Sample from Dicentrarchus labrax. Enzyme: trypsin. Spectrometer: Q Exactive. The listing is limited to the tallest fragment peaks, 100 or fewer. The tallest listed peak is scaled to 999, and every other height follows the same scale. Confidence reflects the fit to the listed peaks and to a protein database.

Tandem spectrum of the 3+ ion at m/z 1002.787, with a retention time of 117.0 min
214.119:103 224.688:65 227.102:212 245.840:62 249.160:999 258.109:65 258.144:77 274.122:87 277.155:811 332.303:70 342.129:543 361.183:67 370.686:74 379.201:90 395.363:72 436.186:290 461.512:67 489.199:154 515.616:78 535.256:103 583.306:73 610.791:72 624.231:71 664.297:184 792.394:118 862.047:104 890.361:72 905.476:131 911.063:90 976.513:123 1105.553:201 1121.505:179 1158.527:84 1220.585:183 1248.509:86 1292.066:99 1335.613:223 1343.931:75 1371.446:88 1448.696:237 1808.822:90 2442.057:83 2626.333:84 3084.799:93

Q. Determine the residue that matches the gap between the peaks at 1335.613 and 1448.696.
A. That is a gap of 113.083, so it matches leucine or isoleucine (L/I) (residue mass 113.084).

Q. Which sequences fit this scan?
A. YLFPEDPSYSNNMIDDEALKEVC[Carbamidomethyl]EK
Est. probability: 0.99

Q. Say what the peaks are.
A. 436.186: y3 | 535.256: y4 | 664.297: y5 | 792.394: y6 | 905.476: y7 | 976.513: y8 | 1105.553: y9 | 1220.585: y10 | 610.791: y10 2+ | 1335.613: y11 | 1448.696: y12 | 1121.505: y19 2+ | 1292.066: y22 2+ | 277.155: b2 | 258.144: y2-H2O | 249.160: a2 | 227.102: internal PE | 342.129: internal PED | 489.199: internal FPED

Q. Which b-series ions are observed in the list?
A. b2.

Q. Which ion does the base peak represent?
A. The peak at m/z 249.160 is a2: the first 2 residues (YL), charge 1+, minus CO.

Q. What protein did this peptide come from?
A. 5'-AMP-activated protein kinase catalytic subunit alpha-1 (prkaa1, A0A8C4I529), residues 288 to 312.

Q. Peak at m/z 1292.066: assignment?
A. The peak at m/z 1292.066 comes from y22 2+, that is, the last 22 residues (PEDPSYSNNMIDDEALKEVCEK), charge 2+.